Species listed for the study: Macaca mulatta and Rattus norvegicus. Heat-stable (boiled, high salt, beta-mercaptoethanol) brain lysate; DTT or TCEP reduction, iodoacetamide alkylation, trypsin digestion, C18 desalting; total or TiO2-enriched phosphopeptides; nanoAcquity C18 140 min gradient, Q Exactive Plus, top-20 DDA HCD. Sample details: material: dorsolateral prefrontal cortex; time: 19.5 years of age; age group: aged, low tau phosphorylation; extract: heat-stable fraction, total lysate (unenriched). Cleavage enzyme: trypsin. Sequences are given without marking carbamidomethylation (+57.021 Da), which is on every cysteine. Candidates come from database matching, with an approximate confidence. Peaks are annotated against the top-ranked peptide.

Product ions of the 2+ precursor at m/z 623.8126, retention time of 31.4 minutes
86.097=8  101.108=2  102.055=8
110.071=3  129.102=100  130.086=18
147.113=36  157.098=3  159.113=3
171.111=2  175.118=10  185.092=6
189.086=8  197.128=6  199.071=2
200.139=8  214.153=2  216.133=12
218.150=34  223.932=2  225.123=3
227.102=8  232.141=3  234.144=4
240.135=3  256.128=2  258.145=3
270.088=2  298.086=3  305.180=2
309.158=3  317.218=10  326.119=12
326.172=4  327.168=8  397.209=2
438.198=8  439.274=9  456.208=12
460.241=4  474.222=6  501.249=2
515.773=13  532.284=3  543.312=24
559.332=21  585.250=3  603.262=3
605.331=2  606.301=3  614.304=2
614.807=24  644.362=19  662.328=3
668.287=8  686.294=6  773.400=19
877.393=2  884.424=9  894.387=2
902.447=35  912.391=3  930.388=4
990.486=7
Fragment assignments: immonium K at 101.11; a1 at 102.06; y1-H2O at 129.10; y1-NH3 at 130.09; y1 at 147.11; internal-VA at 171.11; a2 at 189.09; b2-H2O at 199.07; y2-H2O at 200.14; internal-SK at 216.13; y2 at 218.15; internal-PE at 227.10; internal-KE-H2O at 240.14; internal-KE at 258.15; y3 at 317.22; internal-PEV at 326.17; b3-H2O at 327.17; internal-PEVA at 397.21; b4-H2O at 456.21; b4 at 474.22; y9++ at 515.77; y5 at 543.31; b5-H2O at 585.25; b5 at 603.26; parent-H2O++ at 614.81; y6 at 644.36; b6-H2O at 686.29; y7 at 773.40; y8 at 902.45; b8-H2O at 912.39
Peptide matches:
- ESKEETPEVAK - confident, 99%
PTMs: none; Molecular formula: C52H87N13O22; Matched intensity: 72%; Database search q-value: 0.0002; Order not fixed by the main ion series: E1-S2, P7-E8